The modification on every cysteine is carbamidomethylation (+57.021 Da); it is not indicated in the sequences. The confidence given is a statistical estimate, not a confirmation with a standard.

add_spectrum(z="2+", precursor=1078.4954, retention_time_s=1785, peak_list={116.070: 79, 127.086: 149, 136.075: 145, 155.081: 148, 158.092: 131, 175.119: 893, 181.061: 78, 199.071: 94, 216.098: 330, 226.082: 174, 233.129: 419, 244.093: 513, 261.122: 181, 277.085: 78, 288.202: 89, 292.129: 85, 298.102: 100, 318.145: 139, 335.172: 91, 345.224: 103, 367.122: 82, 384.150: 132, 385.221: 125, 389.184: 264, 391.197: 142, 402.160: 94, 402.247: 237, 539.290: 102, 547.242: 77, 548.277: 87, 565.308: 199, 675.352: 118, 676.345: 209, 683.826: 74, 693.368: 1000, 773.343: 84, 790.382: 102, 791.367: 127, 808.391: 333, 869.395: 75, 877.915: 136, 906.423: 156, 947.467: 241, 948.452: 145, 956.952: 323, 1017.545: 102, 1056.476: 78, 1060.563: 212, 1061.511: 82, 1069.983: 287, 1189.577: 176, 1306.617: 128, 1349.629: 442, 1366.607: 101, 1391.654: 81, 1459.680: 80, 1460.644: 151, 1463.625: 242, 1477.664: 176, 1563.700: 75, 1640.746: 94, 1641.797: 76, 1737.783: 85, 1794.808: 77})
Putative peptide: NETGPYQCEIRDQYGGIR
Estimated probability: 0.99
Modifications: only the fixed ones; Monoisotopic mass: 2154.9753 Da; Precursor mass error: +0.5 ppm; Intensity explained: 83%; Bond coverage: 12 of 17; Precursor neutral mass: 2154.976 Da
Interpreted peaks:
175.119	y1+
288.202	y2+
345.224	y3+
402.247	y4+
565.308	y5+
693.368	y6+
808.391	y7+
539.290	y9++
683.826	y11++
877.915	y14++
906.423	y15++
956.952	y16++
244.093	b2+
402.160	b4+
1463.625	b12+
158.092	y1-NH3+
385.221	y4-NH3+
548.277	y5-NH3+
676.345	y6-NH3+
790.382	y7-H2O+
791.367	y7-NH3+
947.467	y8-NH3+
1060.563	y9-NH3+
1189.577	y10-NH3+
1349.629	y11-NH3+
1477.664	y12-NH3+
1640.746	y13-NH3+
1737.783	y14-NH3+
869.395	y14-NH3++
1794.808	y15-NH3+
226.082	b2-H2O+
384.150	b4-H2O+
216.098	a2+
1069.983	p-NH3++
127.086	internal GP-CO
155.081	internal GP
233.129	internal PY-CO
261.122	internal PY
292.129	internal YQ
318.145	internal GPY
389.184	internal PYQ
391.197	internal YGGI
136.075	imm. Y

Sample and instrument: Sample details: run type: standard. The experiment used HCD for fragmentation. The sample consists of synthetic peptides.